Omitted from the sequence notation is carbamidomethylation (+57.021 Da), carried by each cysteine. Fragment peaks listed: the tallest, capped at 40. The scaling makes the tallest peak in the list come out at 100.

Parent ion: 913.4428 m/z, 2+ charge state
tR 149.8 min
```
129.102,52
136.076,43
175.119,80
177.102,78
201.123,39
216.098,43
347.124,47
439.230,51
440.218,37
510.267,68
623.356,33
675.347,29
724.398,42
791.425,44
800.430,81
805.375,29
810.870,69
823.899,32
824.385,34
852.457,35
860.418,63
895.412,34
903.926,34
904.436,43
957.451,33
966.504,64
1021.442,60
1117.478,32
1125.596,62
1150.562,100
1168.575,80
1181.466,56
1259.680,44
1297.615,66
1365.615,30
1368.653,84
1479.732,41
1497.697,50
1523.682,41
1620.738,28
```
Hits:
1. GASLEAEW(ox)NQTLATYR, probability 0.90
Explained intensity: 48% | Stretches of unproven order: G1-S3, T14-Y15
Ions assigned: imm(Y) (136.076), y1 (175.119), internal-SL (201.123), b3 (216.098), y3 (439.230), b5-H2O (440.218), y4 (510.267), y5 (623.356), y6 (724.398), y7 (852.457), precursor-H2O++ (904.436), y8 (966.504), y9-H2O (1150.562), y9 (1168.575), y10 (1297.615), y11 (1368.653), y12 (1497.697)

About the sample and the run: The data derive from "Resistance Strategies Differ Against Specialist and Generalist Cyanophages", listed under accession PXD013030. Cleaved with trypsin. The fragmentation method was HCD, and the measurements were made on Q Exactive.